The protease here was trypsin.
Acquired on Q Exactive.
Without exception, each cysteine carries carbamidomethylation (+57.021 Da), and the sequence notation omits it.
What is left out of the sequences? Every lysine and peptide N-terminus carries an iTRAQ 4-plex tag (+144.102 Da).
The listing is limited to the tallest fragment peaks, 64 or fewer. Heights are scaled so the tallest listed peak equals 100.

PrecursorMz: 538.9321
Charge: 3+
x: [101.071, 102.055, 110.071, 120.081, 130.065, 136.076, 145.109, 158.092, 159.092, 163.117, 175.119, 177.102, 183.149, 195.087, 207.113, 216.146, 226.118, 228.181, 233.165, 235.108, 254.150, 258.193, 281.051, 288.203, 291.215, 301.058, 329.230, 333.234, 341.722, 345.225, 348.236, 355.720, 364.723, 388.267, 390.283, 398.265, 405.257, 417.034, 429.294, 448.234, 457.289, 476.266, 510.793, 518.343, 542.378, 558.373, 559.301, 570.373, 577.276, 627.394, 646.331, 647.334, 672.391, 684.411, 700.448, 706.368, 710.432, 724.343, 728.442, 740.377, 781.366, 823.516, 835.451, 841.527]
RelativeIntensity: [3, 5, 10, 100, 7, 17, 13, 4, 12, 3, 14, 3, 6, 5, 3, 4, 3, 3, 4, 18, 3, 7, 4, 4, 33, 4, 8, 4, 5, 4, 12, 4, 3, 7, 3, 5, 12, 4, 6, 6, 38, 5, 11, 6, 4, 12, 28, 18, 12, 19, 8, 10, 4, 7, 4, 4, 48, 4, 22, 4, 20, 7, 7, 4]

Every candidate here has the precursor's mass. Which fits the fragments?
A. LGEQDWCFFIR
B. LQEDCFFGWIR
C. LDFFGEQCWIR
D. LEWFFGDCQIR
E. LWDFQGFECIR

LWDFQGFECIR, choice E. The matched b and y ions number 3 for A, 3 for B, 3 for C, 3 for D and 9 for E.

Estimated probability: 99%
Annotation: Imm-Q 101.071, Imm-E 102.055, Imm-F 120.081, intact tag 145.109, y1-NH3 158.092, Imm-W 159.092, y1 175.119, b1 258.193, y2 288.203, y3 448.234, b3 559.301, y4 577.276, b4 706.368, y5 724.343, y6 781.366